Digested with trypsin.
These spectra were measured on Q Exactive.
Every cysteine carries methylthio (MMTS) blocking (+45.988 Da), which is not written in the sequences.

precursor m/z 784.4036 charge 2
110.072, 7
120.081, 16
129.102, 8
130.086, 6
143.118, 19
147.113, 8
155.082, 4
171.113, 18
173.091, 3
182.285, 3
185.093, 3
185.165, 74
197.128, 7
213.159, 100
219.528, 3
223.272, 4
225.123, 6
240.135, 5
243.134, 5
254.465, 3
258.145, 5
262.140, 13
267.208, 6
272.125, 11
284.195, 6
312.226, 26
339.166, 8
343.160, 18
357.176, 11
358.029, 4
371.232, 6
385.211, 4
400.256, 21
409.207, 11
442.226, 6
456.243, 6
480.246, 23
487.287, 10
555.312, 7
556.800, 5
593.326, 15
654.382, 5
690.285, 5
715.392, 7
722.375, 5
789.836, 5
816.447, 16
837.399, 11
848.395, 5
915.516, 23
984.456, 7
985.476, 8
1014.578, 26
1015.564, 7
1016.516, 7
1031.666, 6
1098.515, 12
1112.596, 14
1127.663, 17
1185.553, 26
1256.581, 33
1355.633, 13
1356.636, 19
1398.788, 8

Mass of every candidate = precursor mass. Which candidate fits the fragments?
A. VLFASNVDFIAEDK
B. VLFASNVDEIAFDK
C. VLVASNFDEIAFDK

Answer: C
Ion matches (b and y): 6 for A, 9 for B and 14 for C.

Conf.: confident
Peak assignments: {"120.081": "immonium F", "129.102": "y(1)-18", "130.086": "y(1)-17", "143.118": "internal VA-28", "147.113": "y(1)", "171.113": "internal VA", "185.165": "a(2)", "213.159": "b(2)", "225.123": "internal EI-18", "240.135": "internal VAS-18", "243.134": "internal EI", "258.145": "internal VAS", "262.140": "y(2)", "284.195": "internal LVA", "312.226": "b(3)", "409.207": "y(3)", "480.246": "y(4)", "593.326": "y(5)", "722.375": "y(6)", "837.399": "y(7)", "984.456": "y(8)", "1098.515": "y(9)", "1185.553": "y(10)", "1256.581": "y(11)", "1355.633": "y(12)", "1356.636": "y(12) isotope"}